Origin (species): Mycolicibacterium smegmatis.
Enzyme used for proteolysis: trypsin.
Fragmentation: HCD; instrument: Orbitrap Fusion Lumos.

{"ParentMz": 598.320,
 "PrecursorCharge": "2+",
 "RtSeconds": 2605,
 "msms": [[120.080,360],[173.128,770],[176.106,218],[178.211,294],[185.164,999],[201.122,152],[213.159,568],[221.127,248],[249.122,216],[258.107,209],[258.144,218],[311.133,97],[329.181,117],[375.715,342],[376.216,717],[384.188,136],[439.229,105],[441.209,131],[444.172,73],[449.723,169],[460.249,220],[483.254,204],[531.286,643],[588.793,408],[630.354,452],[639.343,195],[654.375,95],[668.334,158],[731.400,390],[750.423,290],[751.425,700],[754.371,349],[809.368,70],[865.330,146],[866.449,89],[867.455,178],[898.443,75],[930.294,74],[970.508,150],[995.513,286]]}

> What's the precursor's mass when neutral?
1194.625 Da, i.e. (m/z − 1.00728) × 2.

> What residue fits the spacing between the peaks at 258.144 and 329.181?
The residue mass of alanine (A) is 71.037, which matches the gap of 71.037.

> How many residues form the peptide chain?
Length: 11 residues.

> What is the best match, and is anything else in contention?
SLGALDSLTYR [confident]

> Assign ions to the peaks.
439.229 is y3, 639.343 is y5, 754.371 is y6, 867.455 is y7, 995.513 is y9, 201.122 is b2, 258.144 is b3, 329.181 is b4, 173.128 is a2
Apparently also in the isolation window: FTPSGAAVANFTVASTPR, charge 3, m/z 598.64; its peaks: 249.122 is b2, 460.249 is y4, 531.286 is y5, 630.354 is y6, 731.400 is y7